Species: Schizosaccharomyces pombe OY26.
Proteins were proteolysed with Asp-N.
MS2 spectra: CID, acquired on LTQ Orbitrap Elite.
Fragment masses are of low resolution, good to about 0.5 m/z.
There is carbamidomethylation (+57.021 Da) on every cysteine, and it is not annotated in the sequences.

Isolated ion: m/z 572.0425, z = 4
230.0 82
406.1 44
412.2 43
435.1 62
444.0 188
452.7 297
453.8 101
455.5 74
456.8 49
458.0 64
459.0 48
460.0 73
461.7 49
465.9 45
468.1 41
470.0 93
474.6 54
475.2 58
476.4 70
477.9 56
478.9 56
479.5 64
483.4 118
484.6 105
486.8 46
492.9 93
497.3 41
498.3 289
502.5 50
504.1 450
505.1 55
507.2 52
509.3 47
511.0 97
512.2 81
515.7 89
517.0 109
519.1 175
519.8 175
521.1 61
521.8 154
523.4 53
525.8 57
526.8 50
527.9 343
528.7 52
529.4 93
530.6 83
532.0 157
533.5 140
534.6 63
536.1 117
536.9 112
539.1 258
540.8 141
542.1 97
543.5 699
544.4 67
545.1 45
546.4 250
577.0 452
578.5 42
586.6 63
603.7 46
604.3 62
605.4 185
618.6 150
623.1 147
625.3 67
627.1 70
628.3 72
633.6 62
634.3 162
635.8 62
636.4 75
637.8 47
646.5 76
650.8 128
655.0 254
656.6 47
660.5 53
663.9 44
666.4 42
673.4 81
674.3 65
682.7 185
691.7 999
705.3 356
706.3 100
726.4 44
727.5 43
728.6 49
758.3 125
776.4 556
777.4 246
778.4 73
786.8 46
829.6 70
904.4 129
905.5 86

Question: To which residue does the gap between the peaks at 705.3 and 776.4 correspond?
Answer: A residue mass of 71.0, that of alanine (A), matches the observed gap of 71.1.

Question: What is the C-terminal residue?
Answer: It is glycine (G).

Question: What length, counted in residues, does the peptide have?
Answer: 20 amino acid residues.

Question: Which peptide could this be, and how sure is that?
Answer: DRHSQTGRVDTKKATERGWG
Match probability: 0.99

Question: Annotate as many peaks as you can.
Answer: 452.7 y8++; 475.2 y4; 504.1 b13+++; 527.9 b14+++; 577.0 b10++; 604.3 y5; 691.7 b12++; 705.3 y6; 706.3 y6 isotope; 758.3 y7-H2O; 776.4 y7; 777.4 y7 isotope; 904.4 y8; 905.5 y8 isotope

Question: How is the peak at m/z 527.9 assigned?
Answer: At m/z 527.9 the ion is b14+++, which denotes the first 14 residues (DRHSQTGRVDTKKA), charge 3+.